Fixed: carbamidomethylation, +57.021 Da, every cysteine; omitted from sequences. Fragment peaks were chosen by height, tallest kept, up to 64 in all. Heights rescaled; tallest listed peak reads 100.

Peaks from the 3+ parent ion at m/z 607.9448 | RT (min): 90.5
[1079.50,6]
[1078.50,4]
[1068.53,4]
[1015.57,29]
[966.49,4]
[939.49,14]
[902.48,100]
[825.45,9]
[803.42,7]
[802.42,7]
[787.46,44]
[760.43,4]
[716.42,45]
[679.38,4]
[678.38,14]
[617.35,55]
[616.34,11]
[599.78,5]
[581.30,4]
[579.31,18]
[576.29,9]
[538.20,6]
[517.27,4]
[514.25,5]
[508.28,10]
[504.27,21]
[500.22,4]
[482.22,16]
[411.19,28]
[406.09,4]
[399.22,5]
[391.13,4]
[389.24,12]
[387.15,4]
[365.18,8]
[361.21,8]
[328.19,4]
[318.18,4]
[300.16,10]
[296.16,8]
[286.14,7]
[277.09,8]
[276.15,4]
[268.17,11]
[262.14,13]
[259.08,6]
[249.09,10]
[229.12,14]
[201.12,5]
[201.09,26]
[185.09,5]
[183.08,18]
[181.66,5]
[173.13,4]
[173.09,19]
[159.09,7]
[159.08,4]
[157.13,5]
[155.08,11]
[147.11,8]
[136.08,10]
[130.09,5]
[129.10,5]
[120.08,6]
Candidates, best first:
1. EQPVCDGAYWVDNLR - 60%
Neutral mass: 1820.813 Da
Peaks accounted for: 616.34: y5 | 136.08: Y immonium | 300.16: y5-NH3++ | 159.09: W immonium | 802.42: y6 | 517.27: y4
Looks chimeric with: EAIDAVLDLEK, 2+, precursor 608.33. Ions: 147.11: y1 | 201.09: b2 | 276.15: y2 | 389.24: y3 | 504.27: y4 | 617.35: y5 | 716.42: y6 | 787.46: y7 | 902.48: y8 | 1015.57: y9

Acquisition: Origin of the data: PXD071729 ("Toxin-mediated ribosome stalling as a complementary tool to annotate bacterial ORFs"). Taxon: Mycobacterium tuberculosis H37Rv. The peptides result from digestion with trypsin. The measurements were made on Orbitrap Eclipse.